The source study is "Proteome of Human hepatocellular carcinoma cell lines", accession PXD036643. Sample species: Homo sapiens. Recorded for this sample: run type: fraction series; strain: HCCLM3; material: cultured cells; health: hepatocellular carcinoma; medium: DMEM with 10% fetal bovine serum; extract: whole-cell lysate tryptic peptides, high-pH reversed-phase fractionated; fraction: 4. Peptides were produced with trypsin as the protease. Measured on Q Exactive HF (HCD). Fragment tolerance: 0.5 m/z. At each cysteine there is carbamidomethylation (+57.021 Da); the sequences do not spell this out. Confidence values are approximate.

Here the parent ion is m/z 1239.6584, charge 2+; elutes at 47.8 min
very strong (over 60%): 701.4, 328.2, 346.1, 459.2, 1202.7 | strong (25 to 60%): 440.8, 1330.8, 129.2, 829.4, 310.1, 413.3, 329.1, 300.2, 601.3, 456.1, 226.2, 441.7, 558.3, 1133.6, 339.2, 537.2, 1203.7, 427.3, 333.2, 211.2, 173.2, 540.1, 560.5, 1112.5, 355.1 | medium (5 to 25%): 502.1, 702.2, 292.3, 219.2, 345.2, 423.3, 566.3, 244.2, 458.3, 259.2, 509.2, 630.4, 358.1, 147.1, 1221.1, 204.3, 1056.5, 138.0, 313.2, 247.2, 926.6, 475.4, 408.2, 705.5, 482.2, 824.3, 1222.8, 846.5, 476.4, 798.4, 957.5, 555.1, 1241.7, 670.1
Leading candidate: EESLVFVQTDKPIYKPEQTVK
P(correct): 99%
Other possibilities: n/a
Chemical formula: C113H180N26O36
Calculated monoisotopic mass: 2477.3054 Da
Precursor mass error: -1.3 ppm
Explained intensity: 34%
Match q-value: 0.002
From protein: Alpha-2-macroglobulin (A2M, Q7SIH1)
Taxon: Bos taurus
Peptide ends: one end was not made by the enzyme
Order not fixed by the main ion series: V7-D10, P12-Y14, P16-E17, Q18-V20
Matched peaks: 147.1 y1; 259.2 b2; 328.2 b3-18; 346.1 b3; 458.3 y4-17; 459.2 b4; 475.4 y4; 558.3 b5; 701.4 y6; 702.2 y6 13C; 705.5 b6; 829.4 y7; 1202.7 y10; 1203.7 y10 13C; 1330.8 y11